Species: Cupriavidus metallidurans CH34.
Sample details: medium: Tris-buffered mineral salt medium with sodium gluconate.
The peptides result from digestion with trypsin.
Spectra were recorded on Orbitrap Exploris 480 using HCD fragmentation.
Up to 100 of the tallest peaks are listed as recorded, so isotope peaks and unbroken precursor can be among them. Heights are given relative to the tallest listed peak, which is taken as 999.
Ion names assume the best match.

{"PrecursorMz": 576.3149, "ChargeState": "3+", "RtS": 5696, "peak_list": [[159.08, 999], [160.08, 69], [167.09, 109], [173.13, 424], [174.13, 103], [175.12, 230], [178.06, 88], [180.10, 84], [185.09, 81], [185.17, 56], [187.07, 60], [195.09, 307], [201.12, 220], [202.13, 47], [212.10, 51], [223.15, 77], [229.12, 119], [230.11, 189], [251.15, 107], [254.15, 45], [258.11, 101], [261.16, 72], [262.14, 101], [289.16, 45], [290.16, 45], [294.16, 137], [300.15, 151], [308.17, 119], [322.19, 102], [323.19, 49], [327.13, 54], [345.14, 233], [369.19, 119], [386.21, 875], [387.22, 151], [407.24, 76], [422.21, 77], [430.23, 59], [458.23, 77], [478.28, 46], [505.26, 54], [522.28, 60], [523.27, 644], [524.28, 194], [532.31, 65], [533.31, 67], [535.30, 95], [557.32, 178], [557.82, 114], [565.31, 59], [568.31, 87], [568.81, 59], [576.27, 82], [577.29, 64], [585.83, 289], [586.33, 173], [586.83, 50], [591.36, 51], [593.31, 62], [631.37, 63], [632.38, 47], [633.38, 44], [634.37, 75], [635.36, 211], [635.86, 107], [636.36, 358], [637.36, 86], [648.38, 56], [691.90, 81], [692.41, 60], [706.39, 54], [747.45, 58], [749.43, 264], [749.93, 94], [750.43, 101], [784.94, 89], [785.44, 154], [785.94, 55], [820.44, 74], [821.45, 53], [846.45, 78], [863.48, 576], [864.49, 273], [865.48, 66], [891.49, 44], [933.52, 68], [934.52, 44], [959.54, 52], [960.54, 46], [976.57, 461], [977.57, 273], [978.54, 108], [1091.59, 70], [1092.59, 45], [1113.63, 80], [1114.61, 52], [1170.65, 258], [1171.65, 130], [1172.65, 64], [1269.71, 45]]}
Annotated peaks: [(175.12, "y1"), (289.16, "y2"), (386.21, "y3"), (523.27, "y4"), (262.14, "y4++"), (636.36, "y5"), (863.48, "y7"), (976.57, "y8"), (1113.63, "y9"), (557.32, "y9++"), (1170.65, "y10"), (585.83, "y10++"), (1269.71, "y11"), (635.36, "y11++"), (691.90, "y12++"), (784.94, "y14++"), (159.08, "b2"), (230.11, "b3"), (345.14, "b4"), (458.23, "b5"), (1091.59, "b11"), (369.19, "y3-NH3"), (505.26, "y4-H2O"), (959.54, "y8-NH3"), (212.10, "b3-H2O"), (327.13, "b4-H2O"), (846.45, "b9-H2O"), (430.23, "a5"), (167.09, "internal GH-CO"), (187.07, "internal AD"), (195.09, "internal GH"), (201.12, "internal DL-CO"), (223.15, "internal HL-CO"), (229.12, "internal DL"), (251.15, "internal HL"), (258.11, "internal AAD"), (294.16, "internal VGH"), (300.15, "internal ADL"), (308.17, "internal GHL"), (407.24, "internal LVGH"), (422.21, "internal GHLN"), (478.28, "internal HLNL"), (160.08, "b2 iso1"), (202.13, "internal DL-CO iso1"), (387.22, "y3 iso1"), (524.28, "y4 iso1"), (557.82, "y9++ iso1"), (586.33, "y10++ iso1"), (586.83, "y10++ iso2"), (635.86, "y11++ iso1"), (637.36, "y5 iso1"), (785.44, "y14++ iso1"), (785.94, "y14++ iso2"), (864.49, "y7 iso1"), (960.54, "y8-NH3 iso1"), (977.57, "y8 iso1"), (1092.59, "b11 iso1"), (1171.65, "y10 iso1"), (1172.65, "y10 iso2")]
Best hit: SAADLVGHLNLIHPNR
Confidence: confident, 99%
Formula: C75H123N25O22; Calculated mass: 1725.9275 Da; Precursor mass error: -2.6 ppm; Bond coverage: 13 of 15; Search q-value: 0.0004; Taxon: Cupriavidus metallidurans; Precursor neutral mass: 1725.923 Da; Cleavage: one end was not made by the enzyme